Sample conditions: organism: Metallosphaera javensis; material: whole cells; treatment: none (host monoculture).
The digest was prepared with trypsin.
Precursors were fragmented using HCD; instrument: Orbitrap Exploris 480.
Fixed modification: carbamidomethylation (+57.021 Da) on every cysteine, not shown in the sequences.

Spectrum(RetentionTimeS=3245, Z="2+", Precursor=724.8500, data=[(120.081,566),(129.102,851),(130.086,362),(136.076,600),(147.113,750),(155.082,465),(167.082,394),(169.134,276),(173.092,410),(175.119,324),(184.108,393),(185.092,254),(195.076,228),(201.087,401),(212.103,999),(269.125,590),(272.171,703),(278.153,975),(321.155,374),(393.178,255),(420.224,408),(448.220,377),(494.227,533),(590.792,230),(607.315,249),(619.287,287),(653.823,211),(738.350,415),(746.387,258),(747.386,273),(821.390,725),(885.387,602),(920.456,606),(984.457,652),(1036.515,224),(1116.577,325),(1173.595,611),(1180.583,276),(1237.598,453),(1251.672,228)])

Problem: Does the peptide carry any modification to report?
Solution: Yes, the peptide bears oxidation on M7.

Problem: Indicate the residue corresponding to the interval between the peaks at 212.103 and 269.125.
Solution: Gap 57.022: glycine (G), residue mass 57.021.

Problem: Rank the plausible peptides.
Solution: PNGPVVM[+15.9949]MITDMK
Assignment confidence: fairly high
Could also be: PNGPVVMM[+15.9949]ITDMK (very low)
Positional isomers that this scan does not fully resolve.

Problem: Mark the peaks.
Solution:
| m/z | ion |
|---|---|
| 212.103 | b2 |
| 278.153 | y2 |
| 129.102 | y1-H2O |
| 147.113 | y1 |
| 821.390 | y7-CH4SO |
| 984.457 | y8 |
| 1173.595 | y11-CH4SO |
| 920.456 | y8-CH4SO |
| 885.387 | y7 |
| 269.125 | b3 |
| 494.227 | y4 |
| 155.082 | internal GP |
| 1237.598 | y11 |
| 738.350 | y6 |
| 184.108 | a2 |
| 448.220 | b5-NH3 |
| 130.086 | y1-NH3 |
| 1116.577 | y10-CH4SO |
| 1180.583 | y10 |
| 393.178 | y3 |
| 607.315 | y5 |
| 590.792 | y10^2 |
| 195.076 | b2-NH3 |

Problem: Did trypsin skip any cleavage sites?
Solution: None were missed.

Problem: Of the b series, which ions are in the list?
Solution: b2 and b3.

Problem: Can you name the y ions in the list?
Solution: y1, y2, y3, y4, y5, y6, y7, y8, y10 and y11.

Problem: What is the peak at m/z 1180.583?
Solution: m/z 1180.583 represents y10, namely the last 10 residues (PVVMMITDMK), charge 1+.